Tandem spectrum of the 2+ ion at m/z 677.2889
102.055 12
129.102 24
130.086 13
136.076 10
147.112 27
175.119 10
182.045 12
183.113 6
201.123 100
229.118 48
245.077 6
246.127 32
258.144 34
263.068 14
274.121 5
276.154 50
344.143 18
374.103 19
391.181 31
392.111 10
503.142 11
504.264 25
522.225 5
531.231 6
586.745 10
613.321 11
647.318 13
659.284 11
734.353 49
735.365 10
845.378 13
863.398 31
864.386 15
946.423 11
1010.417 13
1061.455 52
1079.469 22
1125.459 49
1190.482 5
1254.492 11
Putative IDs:
#1 VEDM[Oxidation]ESE[Methyl]LDEK, 90%
Calculated monoisotopic mass: 1352.5653 Da; Mass error: -1.5 ppm; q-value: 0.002; Organism: Dictyostelium discoideum; Order taken from the database: none
Annotated peaks:
- imm E, 102.055
- y1-H2O, 129.102
- y1-NH3, 130.086
- y1, 147.112
- a2, 201.123
- b2, 229.118
- ED internal, 245.077
- y2-H2O, 258.144
- DM[Oxidation] internal, 263.068
- y2, 276.154
- b3, 344.143
- EDM[Oxidation]-H2O internal, 374.103
- y3, 391.181
- EDM[Oxidation] internal, 392.111
- y4, 504.264
- y5, 647.318
- y6, 734.353
- y7-H2O, 845.378
- y7, 863.398
- y9-CH4SO, 1061.455
- y9, 1125.459
- y10, 1254.492

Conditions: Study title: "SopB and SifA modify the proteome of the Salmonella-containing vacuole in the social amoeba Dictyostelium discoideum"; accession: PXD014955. Organisms in this study: Dictyostelium discoideum and Salmonella enterica subsp. enterica serovar Typhimurium str. 14028S. The sample: fraction: gel slice 2. The proteins were cleaved with trypsin. How were the spectra acquired? On Q Exactive, using HCD.